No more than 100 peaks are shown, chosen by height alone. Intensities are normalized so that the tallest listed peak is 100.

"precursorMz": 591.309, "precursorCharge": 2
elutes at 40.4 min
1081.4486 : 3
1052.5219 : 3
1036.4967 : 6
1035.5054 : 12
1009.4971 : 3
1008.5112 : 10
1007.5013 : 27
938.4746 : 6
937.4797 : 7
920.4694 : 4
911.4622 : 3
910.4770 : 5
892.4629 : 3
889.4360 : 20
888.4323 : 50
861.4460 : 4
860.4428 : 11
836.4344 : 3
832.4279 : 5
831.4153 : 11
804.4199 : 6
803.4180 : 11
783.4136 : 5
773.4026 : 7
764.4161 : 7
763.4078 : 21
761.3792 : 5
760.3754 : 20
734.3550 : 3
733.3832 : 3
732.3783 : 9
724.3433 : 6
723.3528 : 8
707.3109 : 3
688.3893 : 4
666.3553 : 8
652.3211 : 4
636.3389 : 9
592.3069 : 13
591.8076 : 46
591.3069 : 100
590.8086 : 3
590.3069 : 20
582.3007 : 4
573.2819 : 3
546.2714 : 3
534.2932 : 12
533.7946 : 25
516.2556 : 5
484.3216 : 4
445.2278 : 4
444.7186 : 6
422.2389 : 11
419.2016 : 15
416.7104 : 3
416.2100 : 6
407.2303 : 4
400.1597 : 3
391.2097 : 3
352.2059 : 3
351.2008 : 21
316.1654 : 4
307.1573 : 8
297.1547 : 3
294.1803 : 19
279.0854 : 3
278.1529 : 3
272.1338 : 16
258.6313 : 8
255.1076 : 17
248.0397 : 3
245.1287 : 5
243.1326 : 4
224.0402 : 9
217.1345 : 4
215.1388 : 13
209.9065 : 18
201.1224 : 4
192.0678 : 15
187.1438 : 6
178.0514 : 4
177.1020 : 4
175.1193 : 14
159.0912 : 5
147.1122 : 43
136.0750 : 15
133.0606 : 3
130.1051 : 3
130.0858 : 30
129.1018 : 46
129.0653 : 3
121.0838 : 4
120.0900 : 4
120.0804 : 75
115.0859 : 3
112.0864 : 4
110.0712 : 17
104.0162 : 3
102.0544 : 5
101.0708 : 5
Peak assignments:
147.1122 → y1
294.1803 → y2
351.2008 → y3
422.2389 → y4
666.3553 → y6
763.4078 → y7
910.4770 → y8
533.7946 → y9(2+)
272.1338 → b2
419.2016 → b3
516.2556 → b4
307.1573 → b5(2+)
760.3754 → b6
831.4153 → b7
416.2100 → b7(2+)
888.4323 → b8
444.7186 → b8(2+)
1035.5054 → b9
129.1018 → y1-H2O
130.0858 → y1-NH3
255.1076 → b2-NH3
391.2097 → a3
732.3783 → a6
803.4180 → a7
860.4428 → a8
1007.5013 → a9
582.3007 → precursor-H2O(2+)
591.3069 → precursor(2+)
101.0708 → int(AG-CO)
129.0653 → int(AG)
217.1345 → int(FP-CO)
245.1287 → int(FP)
316.1654 → int(PFA)
112.0864 → imm(R-NH3)
120.0804 → imm(F)
121.0838 → imm(F)+i
130.1051 → y1-H2O+i
352.2059 → y3+i
416.7104 → b7(2+)+i
534.2932 → y9(2+)+i
591.8076 → precursor(2+)+i
592.3069 → precursor(2+)+2i
733.3832 → a6+i
761.3792 → b6+i
764.4161 → y7+i
804.4199 → a7+i
861.4460 → a8+i
889.4360 → b8+i
1008.5112 → a9+i
What it could be:
#1 DRFPPFAGFK, probability 99%
Elemental formula: C58H80N14O13 | Intensity explained: 72% | Bonds covered: 9 of 9 | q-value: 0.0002 | Neutral mass: 1180.603 Da

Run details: Proteins were proteolysed with trypsin. The instrument used was Q Exactive HF.